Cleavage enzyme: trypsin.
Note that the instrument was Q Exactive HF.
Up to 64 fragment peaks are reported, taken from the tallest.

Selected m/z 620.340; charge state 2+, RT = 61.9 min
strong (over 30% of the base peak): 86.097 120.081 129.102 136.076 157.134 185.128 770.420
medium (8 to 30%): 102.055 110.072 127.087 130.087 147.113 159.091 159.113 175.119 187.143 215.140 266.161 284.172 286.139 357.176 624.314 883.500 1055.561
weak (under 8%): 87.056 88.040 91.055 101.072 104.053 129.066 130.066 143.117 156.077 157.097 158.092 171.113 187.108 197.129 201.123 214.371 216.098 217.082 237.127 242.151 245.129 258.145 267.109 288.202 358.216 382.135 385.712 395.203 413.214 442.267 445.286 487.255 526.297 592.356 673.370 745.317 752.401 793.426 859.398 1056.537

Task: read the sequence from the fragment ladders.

With a charge of 2+, the precursor at m/z 620.340 amounts to 1238.665 Da as a neutral molecule.

y series read C-terminus first; origin at water plus a proton (19.018):
y1 147.113: +128.095 = K
y2 284.172: +137.059 = H
y3 413.214: +129.042 = E
y4 526.297: +113.083 = L/I
y5 673.370: +147.073 = F
y6 770.420: +97.050 = P
y7 883.500: +113.080 = L/I
y9 1055.561: +172.061 = a gap (could be D + G, in either order)
MH+ exceeds the last y ion by 184.11, corresponding to a gap (could be A + L/I, in either order)

b ladder (N-terminus first), start = proton (1.007):
b2 185.128: +184.121 = a gap (could be A + L/I, in either order)
b3 242.151: +57.023 = G
b4 357.176: +115.025 = D

These steps get as far as {184.121}GDLPFLEHK, leaving the gaps open. L = Leu or Ile.

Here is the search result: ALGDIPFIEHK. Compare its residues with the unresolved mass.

AL accounts for the 184.121 gap (calc. 184.121).
The peptide's calculated mass is 1238.666 Da.

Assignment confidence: 99%
Matched peaks:
ion	m/z
imm. L/I	86.097
imm. D	88.040
imm. E	102.055
imm. H	110.072
imm. F	120.081
y1-H2O	129.102
y1-NH3	130.087
internal-LG-CO	143.117
y1	147.113
a2	157.134
internal-LG	171.113
b2	185.128
b3	242.151
internal-PF	245.129
y2-H2O	266.161
internal-EH	267.109
y2	284.172
internal-LGD	286.139
b4	357.176
y6++	385.712
y3-H2O	395.203
y3	413.214
internal-PFIE	487.255
y4	526.297
internal-PFIEH	624.314
y5	673.370
y6-H2O	752.401
y6	770.420
y7	883.500
y9	1055.561